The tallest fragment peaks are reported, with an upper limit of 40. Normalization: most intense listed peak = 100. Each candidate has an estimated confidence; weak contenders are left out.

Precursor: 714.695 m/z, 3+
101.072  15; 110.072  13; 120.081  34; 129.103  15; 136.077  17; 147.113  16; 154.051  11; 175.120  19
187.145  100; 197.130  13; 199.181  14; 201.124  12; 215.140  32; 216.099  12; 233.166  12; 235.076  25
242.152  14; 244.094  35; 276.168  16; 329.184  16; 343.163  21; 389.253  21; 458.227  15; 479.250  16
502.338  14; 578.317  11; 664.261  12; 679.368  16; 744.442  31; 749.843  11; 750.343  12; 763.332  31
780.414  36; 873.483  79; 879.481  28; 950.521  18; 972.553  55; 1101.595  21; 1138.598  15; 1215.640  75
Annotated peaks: y1 147.113, y5 479.250, y6 578.317, y7 679.368, y8 780.414, y9 879.481, y10 950.521, y12 1138.598, b2 235.076, b6 664.261, b7 763.332, y1-H2O 129.103, internal IQS 329.184, internal ENV 343.163, imm Q 101.072
Suggested sequence: SM[Oxidation]VSENVIQSTAVTTVSSGTK [near certain]
Modifications: oxidation on M2
Molecular formula: C87H152N24O36S
Theoretical neutral mass: 2141.0522 Da
Cleavages seen: 11 of 20
Protein: Aminoacyl tRNA synthase complex-interacting multifunctional protein 1 (AIMP1, Q12904)
Protein positions: 90-110
Observed mass: 2141.063 Da

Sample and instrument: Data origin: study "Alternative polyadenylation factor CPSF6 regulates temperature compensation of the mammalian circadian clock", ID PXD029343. Organism: Homo sapiens. Conditions of this sample: strain: U-2 OS; material: cells. Proteolysis was carried out with trypsin. Instrument = Q Exactive HF; fragmentation = HCD.